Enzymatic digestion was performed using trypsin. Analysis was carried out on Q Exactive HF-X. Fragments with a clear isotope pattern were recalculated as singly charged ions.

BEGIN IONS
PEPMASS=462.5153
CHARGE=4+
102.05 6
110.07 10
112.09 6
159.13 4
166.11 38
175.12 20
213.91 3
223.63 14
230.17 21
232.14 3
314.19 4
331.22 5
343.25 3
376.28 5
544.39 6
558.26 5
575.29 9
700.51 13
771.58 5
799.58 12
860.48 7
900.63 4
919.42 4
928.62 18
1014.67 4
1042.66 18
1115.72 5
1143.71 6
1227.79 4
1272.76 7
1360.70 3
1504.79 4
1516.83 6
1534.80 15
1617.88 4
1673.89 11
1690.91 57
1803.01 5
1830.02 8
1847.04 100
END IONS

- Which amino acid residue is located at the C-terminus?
  R, that is, arginine.

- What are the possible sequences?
  (tmt)-IK(tmt)VENTEEN(deam)RR
Confidence: 99%

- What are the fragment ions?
  102.05: imm(E); 112.09: imm(R-NH3); 166.11: y(2)^2; 175.12: y(1); 223.63: y(3)^2; 230.17: cleaved tag; 314.19: y(2)-NH3; 331.22: y(2); 343.25: b(1); 558.26: y(4)-NH3; 575.29: y(4); 700.51: b(2); 771.58: a(3); 799.58: b(3); 900.63: a(4); 919.42: y(7); 928.62: b(4); 1014.67: a(5); 1042.66: b(5); 1115.72: a(6); 1143.71: b(6); 1272.76: b(7); 1504.79: y(10); 1516.83: b(9); 1847.04: parent

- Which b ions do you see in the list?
  b1, b2, b3, b4, b5, b6, b7 and b9.